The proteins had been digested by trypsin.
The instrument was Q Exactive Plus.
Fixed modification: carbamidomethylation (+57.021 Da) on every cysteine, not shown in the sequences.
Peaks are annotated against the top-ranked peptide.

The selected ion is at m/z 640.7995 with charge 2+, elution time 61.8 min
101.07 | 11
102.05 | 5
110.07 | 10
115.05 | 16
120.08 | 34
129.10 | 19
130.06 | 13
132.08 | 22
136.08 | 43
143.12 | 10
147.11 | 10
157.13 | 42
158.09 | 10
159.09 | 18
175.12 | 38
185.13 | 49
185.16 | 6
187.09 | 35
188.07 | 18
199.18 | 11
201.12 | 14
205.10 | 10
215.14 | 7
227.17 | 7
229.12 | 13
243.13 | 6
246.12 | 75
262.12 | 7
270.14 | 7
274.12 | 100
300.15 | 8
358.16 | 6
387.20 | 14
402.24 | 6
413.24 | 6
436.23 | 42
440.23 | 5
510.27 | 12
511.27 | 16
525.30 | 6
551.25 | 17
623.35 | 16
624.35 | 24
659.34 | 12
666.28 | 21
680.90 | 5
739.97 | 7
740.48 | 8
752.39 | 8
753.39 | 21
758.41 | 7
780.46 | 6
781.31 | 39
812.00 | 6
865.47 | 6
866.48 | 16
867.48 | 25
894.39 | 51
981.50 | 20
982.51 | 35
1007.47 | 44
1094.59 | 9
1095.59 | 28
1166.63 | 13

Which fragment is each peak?
y1 +R at 175.12, y4 +GGF at 436.23, y5 +D at 551.25, y6 +D at 666.28, y7 +D at 781.31, y8 +L at 894.39, y9 +L at 1007.47, b2 +SW at 274.12, b3 +L at 387.20, y1-NH3 at 158.09, a2 at 246.12, int GG at 115.05, int LL-CO at 199.18, int LD-CO at 201.12, int GF at 205.10, int LL at 227.17, int LD at 229.12, int GGF at 262.12, immonium F at 120.08, immonium W at 159.09

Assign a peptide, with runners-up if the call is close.
1. SWLLDDDGGFR - firm, 99%
Likely co-fragmented peptide: LALDLEIATYR (2+), giving b2 at 185.13, b4 at 413.24, y4 at 510.27, y5 at 623.35, y6 at 752.39, y7 at 865.47